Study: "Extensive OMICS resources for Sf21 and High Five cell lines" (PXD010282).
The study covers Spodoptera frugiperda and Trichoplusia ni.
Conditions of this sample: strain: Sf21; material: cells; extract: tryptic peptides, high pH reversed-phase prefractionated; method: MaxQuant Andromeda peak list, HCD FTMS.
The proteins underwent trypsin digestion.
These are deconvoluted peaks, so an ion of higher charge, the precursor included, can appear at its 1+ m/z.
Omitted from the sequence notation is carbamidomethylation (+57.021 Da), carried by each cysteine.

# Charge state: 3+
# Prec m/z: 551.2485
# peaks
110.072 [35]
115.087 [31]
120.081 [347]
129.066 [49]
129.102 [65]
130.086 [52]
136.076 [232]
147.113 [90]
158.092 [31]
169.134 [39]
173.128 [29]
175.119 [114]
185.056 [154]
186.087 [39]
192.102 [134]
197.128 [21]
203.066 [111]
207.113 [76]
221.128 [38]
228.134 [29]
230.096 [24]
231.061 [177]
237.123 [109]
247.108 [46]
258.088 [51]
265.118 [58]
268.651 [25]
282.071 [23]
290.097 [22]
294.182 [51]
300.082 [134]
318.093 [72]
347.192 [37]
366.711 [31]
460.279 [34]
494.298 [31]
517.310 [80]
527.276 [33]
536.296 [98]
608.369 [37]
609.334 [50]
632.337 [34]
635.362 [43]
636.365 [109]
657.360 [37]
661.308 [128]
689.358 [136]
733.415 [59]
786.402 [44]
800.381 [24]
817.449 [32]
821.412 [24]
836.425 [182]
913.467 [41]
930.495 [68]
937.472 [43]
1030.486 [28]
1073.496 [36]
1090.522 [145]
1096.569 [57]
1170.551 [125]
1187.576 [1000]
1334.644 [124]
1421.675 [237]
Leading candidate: DDSFPCLRPACTGR [0.99]
Modifications: only the fixed ones
Calculated monoisotopic mass: 1650.7243 Da
Share of listed intensity explained: 53%
Backbone bonds with an ion: 7 of 13
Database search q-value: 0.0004
Measured neutral mass: 1650.724 Da
Explained peaks: 120.081 [immonium F] | 158.092 [y1-NH3] | 175.119 [y1] | 203.066 [a2] | 230.096 [internal PC-CO] | 231.061 [b2] | 258.088 [internal PC] | 290.097 [a3] | 300.082 [b3-H2O] | 318.093 [b3] | 527.276 [internal PCLR] | 661.308 [y6] | 800.381 [y7-NH3] | 913.467 [y8-NH3] | 930.495 [y8] | 1073.496 [y9-NH3] | 1090.522 [y9] | 1170.551 [y10-NH3] | 1187.576 [y10] | 1334.644 [y11] | 1421.675 [y12]